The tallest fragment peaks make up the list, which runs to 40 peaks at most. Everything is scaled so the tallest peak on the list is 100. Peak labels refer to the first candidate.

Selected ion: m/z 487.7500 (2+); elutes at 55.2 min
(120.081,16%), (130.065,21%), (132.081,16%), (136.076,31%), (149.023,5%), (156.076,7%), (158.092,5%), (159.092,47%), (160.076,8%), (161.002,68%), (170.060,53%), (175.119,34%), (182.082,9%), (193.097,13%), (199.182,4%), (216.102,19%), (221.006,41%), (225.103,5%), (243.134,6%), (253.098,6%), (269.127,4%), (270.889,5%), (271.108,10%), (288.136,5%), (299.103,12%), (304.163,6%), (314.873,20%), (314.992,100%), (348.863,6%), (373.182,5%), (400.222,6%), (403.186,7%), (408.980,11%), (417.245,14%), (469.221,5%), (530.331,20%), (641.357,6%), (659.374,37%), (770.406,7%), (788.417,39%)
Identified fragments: 175.119 (y1 +R) | 304.163 (y2 +E) | 417.245 (y3 +L) | 530.331 (y4 +L) | 659.374 (y5 +E) | 788.417 (y6 +E) | 158.092 (y1-17) | 400.222 (y3-17) | 641.357 (y5-18) | 770.406 (y6-18) | 288.136 (a2) | 159.092 (imm. W)
Hits:
* WEELLER (prob. 99%)
Modified residues: none; Chemical formula: C44H67N11O14; Neutral mass: 973.485 Da; Residues the ladder does not order: none

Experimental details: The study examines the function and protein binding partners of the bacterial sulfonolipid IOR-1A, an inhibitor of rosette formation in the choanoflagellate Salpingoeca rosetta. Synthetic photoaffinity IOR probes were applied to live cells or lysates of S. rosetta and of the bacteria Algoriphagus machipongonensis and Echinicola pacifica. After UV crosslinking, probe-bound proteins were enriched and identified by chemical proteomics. Proteolysis was carried out with trypsin.